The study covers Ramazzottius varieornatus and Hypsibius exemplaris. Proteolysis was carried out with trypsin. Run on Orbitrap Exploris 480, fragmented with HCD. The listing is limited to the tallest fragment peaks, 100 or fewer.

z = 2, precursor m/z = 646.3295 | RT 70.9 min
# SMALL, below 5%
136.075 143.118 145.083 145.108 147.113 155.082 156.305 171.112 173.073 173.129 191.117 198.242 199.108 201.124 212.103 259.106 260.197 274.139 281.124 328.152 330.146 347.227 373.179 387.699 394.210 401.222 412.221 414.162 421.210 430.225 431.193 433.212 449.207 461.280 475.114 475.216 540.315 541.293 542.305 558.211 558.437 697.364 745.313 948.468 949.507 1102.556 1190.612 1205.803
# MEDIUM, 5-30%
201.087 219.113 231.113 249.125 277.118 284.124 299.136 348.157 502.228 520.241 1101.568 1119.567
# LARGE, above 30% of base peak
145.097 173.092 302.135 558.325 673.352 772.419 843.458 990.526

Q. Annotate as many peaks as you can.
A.
  143.118 int. AV-CO
  145.097 a_2
  147.113 y_1
  155.082 b_2-H2O
  171.112 int. AV
  173.092 b_2
  173.129 int. SL-CO
  191.117 int. FA-CO
  201.087 int. AE
  201.124 int. SL
  212.103 int. PN
  219.113 int. FA
  249.125 int. EF-CO
  259.106 int. EF-H2O
  260.197 y_2
  274.139 a_3
  277.118 int. EF
  281.124 int. PNS-H2O
  284.124 b_3-H2O
  299.136 int. PNS
  302.135 b_3
  330.146 int. AEF-H2O
  347.227 y_3
  348.157 int. AEF
  412.221 int. PNSL
  414.162 int. DPNS
  421.210 a_4
  431.193 b_4-H2O
  433.212 int. FAVD
  449.207 b_4
  502.228 b_5-H2O
  520.241 b_5
  540.315 y_5-H2O
  541.293 y_5-NH3
  558.325 y_5
  673.352 y_6
  772.419 y_7
  843.458 y_8
  990.526 y_9
  1101.568 y_10-H2O
  1119.567 y_10
  1190.612 y_11

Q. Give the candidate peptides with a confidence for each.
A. TAEFAVDPNSLK 99%

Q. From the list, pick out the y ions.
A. y1, y2, y3, y5, y6, y7, y8, y9, y10 and y11.

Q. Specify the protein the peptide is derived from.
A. Uncharacterized protein (RvY_12906, A0A1D1VQ64, Ramazzottius varieornatus), residues 110 to 121.